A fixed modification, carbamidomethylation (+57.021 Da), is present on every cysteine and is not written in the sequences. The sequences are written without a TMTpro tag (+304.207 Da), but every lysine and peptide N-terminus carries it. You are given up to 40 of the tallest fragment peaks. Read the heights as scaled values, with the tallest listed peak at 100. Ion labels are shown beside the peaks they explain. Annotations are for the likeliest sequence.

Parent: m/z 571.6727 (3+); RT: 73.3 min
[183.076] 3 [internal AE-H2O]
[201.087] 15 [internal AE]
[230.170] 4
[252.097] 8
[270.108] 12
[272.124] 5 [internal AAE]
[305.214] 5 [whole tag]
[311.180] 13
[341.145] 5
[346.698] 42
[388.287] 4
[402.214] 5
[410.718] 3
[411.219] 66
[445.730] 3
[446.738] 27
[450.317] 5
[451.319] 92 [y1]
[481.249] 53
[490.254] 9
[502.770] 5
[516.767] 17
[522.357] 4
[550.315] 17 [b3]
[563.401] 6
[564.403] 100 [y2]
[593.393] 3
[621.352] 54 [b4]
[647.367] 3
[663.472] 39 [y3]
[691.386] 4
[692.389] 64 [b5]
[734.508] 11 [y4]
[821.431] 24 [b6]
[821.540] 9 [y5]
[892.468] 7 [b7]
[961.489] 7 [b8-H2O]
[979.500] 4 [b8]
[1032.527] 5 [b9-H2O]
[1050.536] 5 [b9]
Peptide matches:
  SSAAAEASAVLK [0.99]
Calculated monoisotopic mass: 1711.9965 Da | Backbone bonds with an ion: 9 of 11 | From protein: Alanine aminotransferase 2 (GPT2, Q8TD30) | Organism: Homo sapiens | Precursor neutral mass: 1711.996 Da

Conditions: The sample comes from Homo sapiens. The sample: strain: GSC456; material: glioblastoma stem cells; health: glioblastoma; fraction: 04. The enzyme used for digestion was trypsin. These are HCD spectra acquired on Orbitrap Fusion Lumos.